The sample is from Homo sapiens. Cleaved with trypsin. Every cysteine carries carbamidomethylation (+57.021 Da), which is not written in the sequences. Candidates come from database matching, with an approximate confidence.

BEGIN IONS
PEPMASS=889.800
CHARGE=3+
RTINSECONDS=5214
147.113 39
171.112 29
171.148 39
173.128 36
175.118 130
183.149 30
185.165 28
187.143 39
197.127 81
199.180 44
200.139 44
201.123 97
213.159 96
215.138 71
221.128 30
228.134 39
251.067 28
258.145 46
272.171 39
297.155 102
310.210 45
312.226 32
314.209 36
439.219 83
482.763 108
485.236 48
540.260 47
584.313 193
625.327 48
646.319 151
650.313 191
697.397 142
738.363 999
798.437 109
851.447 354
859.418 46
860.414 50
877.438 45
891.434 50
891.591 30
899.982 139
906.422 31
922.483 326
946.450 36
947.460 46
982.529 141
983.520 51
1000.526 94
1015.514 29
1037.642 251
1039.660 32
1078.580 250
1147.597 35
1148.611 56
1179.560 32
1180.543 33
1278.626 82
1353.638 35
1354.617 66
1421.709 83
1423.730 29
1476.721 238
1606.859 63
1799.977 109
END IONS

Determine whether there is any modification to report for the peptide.
Yes, the peptide carries formylation on K15.

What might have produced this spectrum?
NRDVVLTTTFVDDIK(+27.99)ALPTTYEK
ID confidence: 0.90
Also possible: -

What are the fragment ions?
{"147.113": "y1 +K", "439.219": "y3 +YE", "540.260": "y4 +T", "738.363": "y6 +PT", "851.447": "y7 +L", "922.483": "y8 +A", "1078.580": "y9 +K(+27.99)", "1421.709": "y12 +DDI", "584.313": "b5", "697.397": "b6 +L", "798.437": "b7 +T", "1000.526": "b9 +TT", "1147.597": "b10 +F", "1476.721": "b13 +VDD", "258.145": "y2-H2O", "982.529": "b9-H2O", "983.520": "b9-NH3", "899.982": "b16-H2O^2+", "185.165": "internal-VL-CO", "187.143": "internal-LT-CO", "197.127": "internal-LT-H2O", "200.139": "internal-K(+27.99)A-CO", "213.159": "internal-VL", "215.138": "internal-LT", "228.134": "internal-K(+27.99)A", "312.226": "internal-VVL"}

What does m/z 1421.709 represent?
The peak at m/z 1421.709 belongs to y12, i.e. the last 12 residues (DDIKALPTTYEK), charge 1+.

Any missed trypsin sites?
The enzyme failed to cut after R2, giving a count of 1.

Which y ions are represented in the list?
y1, y3, y4, y6, y7, y8, y9 and y12.

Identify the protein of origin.
Complement component C9 (C9, P02748), residues 310 to 332.